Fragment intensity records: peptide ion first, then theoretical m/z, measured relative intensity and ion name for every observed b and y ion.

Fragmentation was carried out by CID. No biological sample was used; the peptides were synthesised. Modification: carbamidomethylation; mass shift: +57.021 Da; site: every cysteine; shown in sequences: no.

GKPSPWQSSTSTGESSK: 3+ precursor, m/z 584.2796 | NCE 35
186.124:30 b_2+|321.177:10 y_3+|
370.208:10 b_4+|391.203:30 b_7++|
398.688:10 y_8++|434.719:20 b_8++|
467.261:10 b_5+|478.235:20 b_9++|
485.720:10 y_10++|507.241:70 y_5+|
528.759:30 b_10++|549.749:20 y_11++|
572.275:999 b_11++|608.289:60 y_6+|
622.799:20 b_12++|642.789:20 y_12++|
653.341:20 b_6+|691.315:50 y_13++|
695.321:120 y_7+|715.831:20 b_14++|
781.399:20 b_7+|783.358:210 y_15++|
796.368:110 y_8+|868.431:10 b_8+|
883.400:30 y_9+|955.463:10 b_9+|
970.432:50 y_10+

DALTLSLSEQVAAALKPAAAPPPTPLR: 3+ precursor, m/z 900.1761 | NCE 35
300.155:20 b_3+|340.708:20 y_6++|
385.256:10 y_3+|389.235:160 y_7++|
401.203:70 b_4+|486.303:20 y_4+|
514.287:50 b_5+|544.317:390 y_11++|
583.356:120 y_5+|601.319:50 b_6+|
608.364:699 y_12++|664.906:60 y_13++|
680.409:110 y_6+|700.425:120 y_14++|
714.403:50 b_7+|735.943:230 y_15++|
771.462:110 y_16++|777.462:809 y_7+|
801.435:60 b_8+|806.451:60 b_16++|
820.996:70 y_17++|848.499:140 y_8+|
885.025:70 y_18++|890.496:10 b_18++|
919.536:80 y_9+|926.015:20 b_19++|
930.478:20 b_9+|949.547:280 y_19++|
961.533:100 b_20++|990.573:40 y_10+|
993.063:829 y_20++|1049.605:400 y_21++|
1058.536:30 b_10+|1087.626:559 y_11+|
1093.121:999 y_22++|1107.112:70 b_23++|
1149.663:370 y_23++|1157.605:60 b_11+|
1200.187:310 y_24++|1215.721:10 y_12+|
1228.642:90 b_12+|1256.729:20 y_25++|
1262.705:10 b_26++|1299.679:50 b_13+|
1370.716:110 b_14+|1483.800:360 b_15+|
1611.895:90 b_16+|1922.059:40 b_20+

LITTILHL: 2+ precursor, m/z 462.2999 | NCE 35
227.175:307 b_2+|269.161:22 y_2+|
328.223:55 b_3+|349.216:22 y_6++|
382.245:110 y_3+|396.753:44 b_7++|
405.758:11 y_7++|429.271:11 b_4+|
495.329:44 y_4+|542.355:55 b_5+|
596.377:88 y_5+|655.439:11 b_6+|
697.424:999 y_6+|792.498:33 b_7+|
810.508:11 y_7+

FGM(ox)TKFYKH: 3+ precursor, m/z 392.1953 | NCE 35
156.077:450 y_1+|205.097:90 b_2+|
284.172:20 y_2+|291.141:30 b_5++|
297.655:160 y_4++|352.133:40 b_3+|
361.703:70 y_5++|412.227:80 y_6++|
447.235:70 y_3+|453.180:40 b_4+|
485.744:250 y_7++|510.255:460 b_8++|
514.255:999 y_8++|581.275:30 b_5+|
594.303:80 y_4+|728.344:20 b_6+|
891.407:160 b_7+

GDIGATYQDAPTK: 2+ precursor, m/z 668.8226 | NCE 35
286.140:54 b_3+|343.161:108 b_4+|
345.213:675 y_3+|414.198:378 b_5+|
416.250:297 y_4+|497.746:189 y_9++|
515.246:297 b_6+|526.256:81 y_10++|
531.277:999 y_5+|582.798:432 y_11++|
640.312:135 y_12++|659.336:891 y_6+|
678.309:81 b_7+|806.368:135 b_8+|
822.399:702 y_7+|921.395:243 b_9+|
923.447:945 y_8+|992.432:594 b_10+|
994.484:297 y_9+|1051.505:648 y_10+|
1190.532:81 b_12+

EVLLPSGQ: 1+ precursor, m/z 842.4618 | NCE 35
291.130:20 y_3+|388.183:999 y_4+|
455.286:30 b_4+|501.267:160 y_5+|
614.351:90 y_6+|639.371:20 b_6+|
696.393:80 b_7+

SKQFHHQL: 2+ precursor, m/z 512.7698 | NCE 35
216.134:250 b_2+|260.160:100 y_2+|
267.643:20 y_4++|344.193:170 b_3+|
383.193:60 b_6++|397.219:599 y_3+|
405.206:30 y_6++|447.222:999 b_7++|
469.254:110 y_7++|491.261:190 b_4+|
534.278:250 y_4+|628.320:480 b_5+|
681.347:350 y_5+|765.379:440 b_6+|
809.405:400 y_6+

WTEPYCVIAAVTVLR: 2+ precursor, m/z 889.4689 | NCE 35
288.134:90 b_2+|387.271:50 y_3+|
417.177:90 b_3+|488.319:330 y_4+|
514.230:10 b_4+|587.388:190 y_5+|
658.425:290 y_6+|677.293:50 b_5+|
681.384:539 y_12++|729.462:470 y_7+|
796.429:20 y_14++|837.324:60 b_6+|
842.546:470 y_8+|936.392:90 b_7+|
941.614:230 y_9+|1049.476:80 b_8+|
1101.645:170 y_10+|1120.513:60 b_9+|
1191.550:70 b_10+|1264.708:40 y_11+|
1290.619:90 b_11+|1361.761:999 y_12+|
1391.666:20 b_12+|1490.735:120 b_13+|
1603.819:30 b_14+

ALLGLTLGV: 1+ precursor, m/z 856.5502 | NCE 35
355.234:63 b_4+|389.239:32 y_4+|
468.318:174 b_5+|502.324:16 y_5+|
559.345:63 y_6+|569.366:571 b_6+|
672.429:174 y_7+|682.450:999 b_7+|
739.471:444 b_8+

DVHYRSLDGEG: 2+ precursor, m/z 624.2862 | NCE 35
352.162:150 b_3+|377.130:10 y_4+|
436.225:60 b_7++|448.709:10 y_8++|
493.738:190 b_8++|515.225:140 b_4+|
517.239:999 y_9++|522.249:80 b_9++|
566.773:350 y_10++|577.246:70 y_6+|
586.770:779 b_10++|671.326:50 b_5+|
733.348:110 y_7+|758.358:20 b_6+|
871.442:50 b_7+|896.411:250 y_8+|
986.469:80 b_8+|1033.470:50 y_9+|
1043.490:20 b_9+